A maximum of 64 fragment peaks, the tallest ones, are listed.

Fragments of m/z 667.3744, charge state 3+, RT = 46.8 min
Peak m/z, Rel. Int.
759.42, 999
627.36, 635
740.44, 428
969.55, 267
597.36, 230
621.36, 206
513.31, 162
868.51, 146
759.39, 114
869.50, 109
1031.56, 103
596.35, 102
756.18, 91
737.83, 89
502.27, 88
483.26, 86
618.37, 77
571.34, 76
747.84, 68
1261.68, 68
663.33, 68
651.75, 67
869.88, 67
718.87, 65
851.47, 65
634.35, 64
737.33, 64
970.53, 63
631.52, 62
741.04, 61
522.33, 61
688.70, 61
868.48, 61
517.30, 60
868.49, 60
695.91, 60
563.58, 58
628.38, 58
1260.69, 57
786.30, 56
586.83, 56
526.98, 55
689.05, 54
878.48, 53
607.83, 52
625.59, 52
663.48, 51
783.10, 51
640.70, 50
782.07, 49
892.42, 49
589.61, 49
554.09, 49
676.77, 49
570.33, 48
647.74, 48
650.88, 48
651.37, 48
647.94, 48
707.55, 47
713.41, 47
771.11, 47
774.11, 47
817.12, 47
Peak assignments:
513.31	y4
570.33	y5
627.36	y6
740.44	y7
868.49	y8
1031.56	y9
621.36	y11²⁺
483.26	b4
596.35	b5
759.42	b6
969.55	b8
1260.69	b10
851.47	y8-NH3
502.27	internal PLYQ
Top candidate: [+42.0106]-ARNVLYPLYQLGGPQLR
Confidence: confident, 99%
Other possibilities: none close
Mods: acetylation on the N-terminus
Chemical formula: C92H146N26O24
Monoisotopic mass: 1999.1003 Da
Mass error: +0.5 ppm
Explained intensity: 50%
Bond coverage: 9 of 16
Protein match: Large ribosomal subunit protein uL23m (Mrpl23, O35972)
Location: 2-18
Protein's organism: Mus musculus
Neutral mass: 1999.101 Da

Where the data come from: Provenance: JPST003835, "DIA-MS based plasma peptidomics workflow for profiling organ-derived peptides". The sample material stems from Mus musculus. Conditions of this sample: material: liver; extract: endogenous peptide extract. These are peptides measured without any protease digest. Instrument used: timsTOF HT.